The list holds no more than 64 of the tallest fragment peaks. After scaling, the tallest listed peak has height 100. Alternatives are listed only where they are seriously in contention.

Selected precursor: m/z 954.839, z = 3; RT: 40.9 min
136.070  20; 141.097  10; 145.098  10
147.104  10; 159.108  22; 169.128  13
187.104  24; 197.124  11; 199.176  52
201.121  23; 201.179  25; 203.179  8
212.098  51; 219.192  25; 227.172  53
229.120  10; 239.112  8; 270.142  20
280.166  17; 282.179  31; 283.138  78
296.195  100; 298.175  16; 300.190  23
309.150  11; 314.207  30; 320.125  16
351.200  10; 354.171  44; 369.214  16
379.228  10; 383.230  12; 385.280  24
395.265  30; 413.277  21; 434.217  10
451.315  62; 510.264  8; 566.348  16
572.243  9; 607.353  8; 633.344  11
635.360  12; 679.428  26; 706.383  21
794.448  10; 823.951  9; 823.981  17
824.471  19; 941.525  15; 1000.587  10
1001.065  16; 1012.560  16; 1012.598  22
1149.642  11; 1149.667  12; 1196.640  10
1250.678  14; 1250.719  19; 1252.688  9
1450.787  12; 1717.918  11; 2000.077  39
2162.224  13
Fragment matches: 451.315 = y1 +K[iTRAQ8plex]; 566.348 = y2 +D; 679.428 = y3 +L; 794.448 = y4 +D; 941.525 = y5 +F; 1012.560 = y6 +A; 1149.642 = y7 +H; 1250.678 = y8 +T; 1450.787 = y10 +TV; 823.951 = y12²⁺ +PV; 1717.918 = y13 +A; 2000.077 = y16 +PNA; 227.172 = b2 +IL; 314.207 = b3 +S; 413.277 = b4 +V; 296.195 = b3-H2O; 395.265 = b4-H2O; 385.280 = a4; 280.166 = internal PVT-H2O; 282.179 = internal LSV-H2O; 283.138 = internal PNA; 298.175 = internal PVT; 300.190 = internal LSV; 369.214 = internal APVT
ID: ILSVISSYPNAAPVTVTHAFDLDK[iTRAQ8plex]
Estimated probability: 99%
Could also be: none
Explained intensity: 50%; Bond coverage: 15 of 23; Source protein: Legume lectin domain-containing protein (Ahy_A07g036504, A0A445CGB9); Residues: 178-201; Observed mass: 2861.495 Da; Order not fixed by the main ion series: I5-Y8, P9-A11, P13-V14, T15-V16

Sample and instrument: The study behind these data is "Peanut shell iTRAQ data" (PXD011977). Source organism: Arachis hypogaea. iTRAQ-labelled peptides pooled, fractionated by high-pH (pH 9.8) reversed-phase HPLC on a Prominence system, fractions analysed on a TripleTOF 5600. Sample details: run type: fraction series; material: shell; extract: high-pH reversed-phase peptide fraction; itraq channels: mixed treatment conditions. Digested with trypsin. Mass spectrometer: TripleTOF 5600.